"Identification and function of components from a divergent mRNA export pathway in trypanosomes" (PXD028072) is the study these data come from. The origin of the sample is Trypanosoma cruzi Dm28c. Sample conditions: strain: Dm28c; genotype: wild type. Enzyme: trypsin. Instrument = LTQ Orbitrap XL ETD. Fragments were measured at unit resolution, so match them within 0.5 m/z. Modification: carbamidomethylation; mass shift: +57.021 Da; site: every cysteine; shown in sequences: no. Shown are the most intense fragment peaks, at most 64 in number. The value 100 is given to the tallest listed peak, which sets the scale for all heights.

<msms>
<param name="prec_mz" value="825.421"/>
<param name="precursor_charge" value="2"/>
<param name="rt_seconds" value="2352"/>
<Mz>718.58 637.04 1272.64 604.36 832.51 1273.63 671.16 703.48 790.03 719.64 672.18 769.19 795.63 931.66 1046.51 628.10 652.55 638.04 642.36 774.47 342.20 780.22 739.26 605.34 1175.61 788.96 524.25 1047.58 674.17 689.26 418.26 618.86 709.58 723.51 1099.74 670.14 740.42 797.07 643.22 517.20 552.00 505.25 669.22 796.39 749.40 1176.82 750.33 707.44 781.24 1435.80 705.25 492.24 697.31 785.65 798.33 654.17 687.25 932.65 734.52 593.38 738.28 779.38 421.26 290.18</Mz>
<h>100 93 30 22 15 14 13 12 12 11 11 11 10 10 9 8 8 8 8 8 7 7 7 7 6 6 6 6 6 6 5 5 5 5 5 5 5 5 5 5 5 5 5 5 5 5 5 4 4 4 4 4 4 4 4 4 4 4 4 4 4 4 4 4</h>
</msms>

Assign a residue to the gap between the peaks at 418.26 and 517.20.
The gap comes to 98.94. The residue that fits is valine (V), residue mass 99.07.

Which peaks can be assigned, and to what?
y2 +DR = 290.18, y3 +K = 418.26, y4 +V = 517.20, y6 +VS = 703.48, y7 +E = 832.51, y8 +V = 931.66, y10 +ED = 1175.61, y11 +P = 1272.64, y11²⁺ = 637.04, y12 +Y = 1435.80, y12²⁺ = 718.58, y13²⁺ +T = 769.19, y11-H2O²⁺ = 628.10, b5 or y5 = 604.36, b9 or y9 = 1046.51, y8 13C = 932.65, y11 13C = 1273.63

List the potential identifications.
{"ITYPEDVEVSVKDR": "99%"}